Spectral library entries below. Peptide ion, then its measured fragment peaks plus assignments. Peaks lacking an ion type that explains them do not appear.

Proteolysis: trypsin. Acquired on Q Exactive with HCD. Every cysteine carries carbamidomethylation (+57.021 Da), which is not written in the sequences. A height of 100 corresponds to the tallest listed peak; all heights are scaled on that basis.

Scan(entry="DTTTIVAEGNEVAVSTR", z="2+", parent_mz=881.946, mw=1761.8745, mz_array=np.array([1231.623,1132.553,932.475,401.165,1061.521,514.249,175.118,363.198,357.176,532.261,875.457,533.305,1344.701,419.173,217.082,873.440,300.117,215.138,1044.502,171.112]), intensity_array=np.array([100,96,66,62,52,46,39,36,20,17,17,17,16,15,14,13,12,12,12,12]), annotation=["y12","y11","y9","b4-H2O","y10","b5-H2O","y1","y3","int VAEG","b5","y8","y5","y13","b4","b2","precursor-NH3^2","b3-H2O","int TI","y10-NH3","int VA"])
Conf.: near certain